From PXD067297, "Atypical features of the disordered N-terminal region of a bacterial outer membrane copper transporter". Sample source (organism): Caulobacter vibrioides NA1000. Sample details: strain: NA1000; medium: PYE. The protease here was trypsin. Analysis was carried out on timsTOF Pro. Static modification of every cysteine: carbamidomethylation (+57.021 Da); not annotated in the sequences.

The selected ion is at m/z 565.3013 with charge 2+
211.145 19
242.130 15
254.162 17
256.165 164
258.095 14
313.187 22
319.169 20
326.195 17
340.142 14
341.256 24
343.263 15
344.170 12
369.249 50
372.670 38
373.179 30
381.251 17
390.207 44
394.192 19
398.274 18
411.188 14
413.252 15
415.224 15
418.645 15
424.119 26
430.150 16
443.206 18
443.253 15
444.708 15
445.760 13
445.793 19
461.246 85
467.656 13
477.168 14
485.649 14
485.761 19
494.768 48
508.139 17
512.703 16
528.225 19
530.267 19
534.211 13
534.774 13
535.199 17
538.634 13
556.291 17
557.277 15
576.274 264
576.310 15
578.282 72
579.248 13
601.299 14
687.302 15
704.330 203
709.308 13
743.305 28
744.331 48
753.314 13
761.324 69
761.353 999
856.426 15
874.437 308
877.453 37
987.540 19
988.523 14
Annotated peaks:
| m/z | ion |
|---|---|
| 319.17 | y3 |
| 390.21 | y4 |
| 461.25 | y5 |
| 576.27 | y6 |
| 704.33 | y7 |
| 761.35 | y8 |
| 874.44 | y9 |
| 256.17 | b3 |
| 369.25 | b4 |
| 373.18 | y4-NH3 |
| 687.30 | y7-NH3 |
| 744.33 | y8-NH3 |
| 372.67 | y8-NH3++ |
| 856.43 | y9-H2O |
| 341.26 | a4 |
| 556.29 | prec-H2O++ |
Best hit: AALIGQN[Deamidated]AASGR
Est. probability: 75%
Not ruled out: AALLGQN[Deamidated]AASGR 20%
I/L variants: identical fragment masses.
Observed mass: 1128.588 Da